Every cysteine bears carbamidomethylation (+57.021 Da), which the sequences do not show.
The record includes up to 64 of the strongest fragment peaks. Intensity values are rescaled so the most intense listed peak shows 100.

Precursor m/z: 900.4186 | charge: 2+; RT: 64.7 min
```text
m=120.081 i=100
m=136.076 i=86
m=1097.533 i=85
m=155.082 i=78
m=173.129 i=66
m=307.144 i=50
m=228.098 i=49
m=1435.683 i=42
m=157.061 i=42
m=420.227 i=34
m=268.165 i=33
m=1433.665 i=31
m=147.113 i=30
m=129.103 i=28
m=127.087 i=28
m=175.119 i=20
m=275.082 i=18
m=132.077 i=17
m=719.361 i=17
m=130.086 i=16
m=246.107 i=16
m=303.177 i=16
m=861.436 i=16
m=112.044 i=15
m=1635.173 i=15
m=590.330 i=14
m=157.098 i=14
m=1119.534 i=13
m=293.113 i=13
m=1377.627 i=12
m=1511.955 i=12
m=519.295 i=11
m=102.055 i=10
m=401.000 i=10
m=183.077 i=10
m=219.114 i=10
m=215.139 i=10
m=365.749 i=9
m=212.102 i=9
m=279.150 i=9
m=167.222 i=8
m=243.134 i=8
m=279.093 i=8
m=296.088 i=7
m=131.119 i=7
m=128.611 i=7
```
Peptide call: SSAFGTMEQAAEAVLCK
Probability: 99%
Could also be: n/a
PTMs: only the fixed ones
Formula: C75H122N20O27S2
Precursor error: -0.2 ppm
Share of listed intensity explained: 37%
Protein: M16 family peptidase (TPE_0403, S6A7Y6)
Order not fixed by the main ion series: S1-A3, F4-Q9
Assigned peaks:
imm. F	120.081
y2	307.144
b3-H2O	228.098
b2-H2O	157.061
y3	420.227
y1	147.113
y1-H2O	129.103
y6	719.361
y1-NH3	130.086
b3	246.107
y8	861.436
y5	590.330
y4	519.295
imm. E	102.055

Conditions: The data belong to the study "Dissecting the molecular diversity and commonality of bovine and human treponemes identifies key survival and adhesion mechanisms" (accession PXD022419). Sample details: organism: Treponema pedis; material: cell pellet. Proteolysis was carried out with trypsin. Mass spectrometer used: Q Exactive.